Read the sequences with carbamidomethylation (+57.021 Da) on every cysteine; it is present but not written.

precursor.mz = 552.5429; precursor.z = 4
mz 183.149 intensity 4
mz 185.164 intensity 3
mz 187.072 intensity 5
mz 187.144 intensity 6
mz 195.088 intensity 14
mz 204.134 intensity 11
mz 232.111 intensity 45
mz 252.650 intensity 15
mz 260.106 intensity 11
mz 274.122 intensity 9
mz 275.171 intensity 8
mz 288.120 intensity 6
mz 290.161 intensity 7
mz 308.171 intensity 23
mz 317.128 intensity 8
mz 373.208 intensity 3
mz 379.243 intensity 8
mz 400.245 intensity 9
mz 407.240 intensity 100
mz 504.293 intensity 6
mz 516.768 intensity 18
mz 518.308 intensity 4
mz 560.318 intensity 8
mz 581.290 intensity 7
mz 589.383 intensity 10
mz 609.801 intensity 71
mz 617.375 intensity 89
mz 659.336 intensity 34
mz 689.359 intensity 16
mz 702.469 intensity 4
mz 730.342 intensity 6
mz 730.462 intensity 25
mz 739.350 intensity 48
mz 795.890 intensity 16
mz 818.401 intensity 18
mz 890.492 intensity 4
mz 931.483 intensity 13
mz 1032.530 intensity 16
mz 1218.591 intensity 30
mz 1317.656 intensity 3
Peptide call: HGIVPIICVGETLEEREAGK
Probability correct: 0.99
Modifications: only the fixed ones
Elemental formula: C95H159N27O31S
Calculated mass: 2206.1416 Da
Intensity explained: 96%
Bonds covered: 16 of 19
Organism: Bacillus subtilis
Observed mass: 2206.142 Da
Order taken from the database: H1-G2, R16-E17, G19-K20
Peak identities: 187.072 -> internal-GE, 195.088 -> b2, 204.134 -> y2, 232.111 -> internal-CV-CO, 252.650 -> b5++, 260.106 -> internal-CV, 274.122 -> internal-IC, 275.171 -> y3, 288.120 -> internal-GET, 290.161 -> b3-H2O, 308.171 -> b3, 317.128 -> internal-CVG, 379.243 -> a4, 407.240 -> b4, 504.293 -> b5, 516.768 -> y9++, 560.318 -> y5, 581.290 -> y10++, 589.383 -> a6, 609.801 -> y11++, 617.375 -> b6, 659.336 -> y12++, 689.359 -> y6, 702.469 -> a7, 730.342 -> y13-H2O++, 730.462 -> b7, 739.350 -> y13++, 795.890 -> y14++, 818.401 -> y7, 890.492 -> b8, 931.483 -> y8, 1032.530 -> y9, 1218.591 -> y11, 1317.656 -> y12

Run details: Species listed for the study: Escherichia coli and Bacillus subtilis subsp. subtilis 6051-HGW. Experimental condition: strain: ATCC 6051; material: cells; medium: Bacillus minimal medium with glucose; treatment: glucose-2-13C labeling; dose: 0% 13C2 glucose (natural abundance). Enzyme: trypsin. The measurements used Q Exactive Plus as the mass spectrometer and HCD for fragmentation.